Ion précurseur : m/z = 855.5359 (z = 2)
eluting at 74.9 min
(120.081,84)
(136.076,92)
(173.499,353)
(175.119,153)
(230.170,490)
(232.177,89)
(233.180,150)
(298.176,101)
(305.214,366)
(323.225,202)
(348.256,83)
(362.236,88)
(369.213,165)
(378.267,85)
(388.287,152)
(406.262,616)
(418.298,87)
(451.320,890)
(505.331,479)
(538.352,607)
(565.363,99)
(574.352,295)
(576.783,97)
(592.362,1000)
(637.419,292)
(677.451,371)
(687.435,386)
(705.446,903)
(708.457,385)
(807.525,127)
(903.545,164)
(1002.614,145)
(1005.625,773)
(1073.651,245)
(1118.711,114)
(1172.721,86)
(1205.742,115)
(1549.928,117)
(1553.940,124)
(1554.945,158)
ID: [+304.2071]-TVSLPTVAVSK[+304.2071]
Posterior probability: 0.99
Chemical formula: C65[13C]14H138N14[15N]4O22; Mass error: -0.7 ppm; Intensity explained: 77%; Bond coverage: 9 of 10; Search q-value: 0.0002; Observed mass: 1709.057 Da; Order not shown by the fragments: P5-T6
Explained peaks:
- y(1)+, 451.320
- y(2)+, 538.352
- y(3)+, 637.419
- y(4)+, 708.457
- y(5)+, 807.525
- y(7)+, 1005.625
- y(8)+, 1118.711
- y(9)+, 1205.742
- b(1)+, 406.262
- b(2)+, 505.331
- b(3)+, 592.362
- b(4)+, 705.446
- b(6)+, 903.545
- b(7)+, 1002.614
- b(8)+, 1073.651
- b(9)+, 1172.721
- b(3)-H2O+, 574.352
- b(4)-H2O+, 687.435
- a(1)+, 378.267
- a(4)+, 677.451
- int SLP, 298.176
- int PTVA, 369.213
- intact tag, 305.214

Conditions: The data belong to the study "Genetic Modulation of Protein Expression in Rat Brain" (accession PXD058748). Species of origin: Rattus norvegicus. Sample details: material: whole brain. Proteolysis was carried out with trypsin. MS instrument: Orbitrap Fusion | fragmentation: HCD.